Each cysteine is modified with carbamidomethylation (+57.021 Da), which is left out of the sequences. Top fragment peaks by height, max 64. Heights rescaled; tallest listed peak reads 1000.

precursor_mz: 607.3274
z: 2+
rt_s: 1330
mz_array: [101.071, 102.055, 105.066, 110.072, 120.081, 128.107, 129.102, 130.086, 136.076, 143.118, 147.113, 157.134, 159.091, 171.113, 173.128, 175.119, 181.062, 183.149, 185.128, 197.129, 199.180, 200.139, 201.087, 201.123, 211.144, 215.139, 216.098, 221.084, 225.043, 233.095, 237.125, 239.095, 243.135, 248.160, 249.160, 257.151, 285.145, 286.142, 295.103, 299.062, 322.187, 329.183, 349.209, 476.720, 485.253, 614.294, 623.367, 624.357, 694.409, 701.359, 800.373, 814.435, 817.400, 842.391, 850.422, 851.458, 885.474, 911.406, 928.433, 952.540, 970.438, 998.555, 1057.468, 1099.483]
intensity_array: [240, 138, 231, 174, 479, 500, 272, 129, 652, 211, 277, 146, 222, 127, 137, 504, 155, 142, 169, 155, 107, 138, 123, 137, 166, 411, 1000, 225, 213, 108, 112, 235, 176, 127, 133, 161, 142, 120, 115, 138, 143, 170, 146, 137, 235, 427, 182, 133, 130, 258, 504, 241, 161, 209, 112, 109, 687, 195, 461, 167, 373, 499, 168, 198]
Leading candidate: SQIAIYDYLK, very strong
Mods: none
Explained intensity: 29%
Bonds covered: 5 of 9
Fragment annotation: y1 147.113, y5 701.359, y6 814.435, y7 885.474, y8 998.555, b2 216.098, b3 329.183, y1-H2O 129.102, y1-NH3 130.086, Imm-Q 101.071, Imm-Y 136.076

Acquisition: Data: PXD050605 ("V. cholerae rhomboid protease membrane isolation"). The sample was sourced from Vibrio cholerae O1 biovar El Tor str. N16961. Sample details: strain: N16961; material: membrane fraction; fraction: gel band 10. The enzyme used for digestion was trypsin. Source instrument: Orbitrap Fusion Lumos.